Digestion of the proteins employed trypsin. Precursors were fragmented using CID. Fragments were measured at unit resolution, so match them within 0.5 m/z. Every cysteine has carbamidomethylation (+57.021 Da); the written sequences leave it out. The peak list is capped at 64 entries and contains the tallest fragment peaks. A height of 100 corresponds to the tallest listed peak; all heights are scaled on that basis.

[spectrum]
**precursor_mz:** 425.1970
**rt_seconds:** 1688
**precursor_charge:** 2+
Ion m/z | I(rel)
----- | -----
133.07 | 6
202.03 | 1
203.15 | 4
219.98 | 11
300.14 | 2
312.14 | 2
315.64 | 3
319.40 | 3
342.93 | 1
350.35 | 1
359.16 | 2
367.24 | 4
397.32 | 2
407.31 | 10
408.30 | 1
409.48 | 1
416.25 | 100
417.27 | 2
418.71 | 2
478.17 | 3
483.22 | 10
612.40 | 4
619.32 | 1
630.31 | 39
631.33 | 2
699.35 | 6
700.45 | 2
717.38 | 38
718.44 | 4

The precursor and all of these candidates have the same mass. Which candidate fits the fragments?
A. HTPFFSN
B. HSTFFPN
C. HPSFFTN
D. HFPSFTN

Final answer: A, HTPFFSN.

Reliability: probable
Annotated peaks: 133.07 [y1], 219.98 [y2], 367.24 [y3], 483.22 [b4], 630.31 [b5], 315.64 [b5(2+)], 717.38 [b6], 359.16 [b6(2+)], 203.15 [y2-NH3], 612.40 [b5-H2O], 699.35 [b6-H2O], 416.25 [p-H2O(2+)], 631.33 [b5 isotope], 700.45 [b6-H2O isotope], 718.44 [b6 isotope]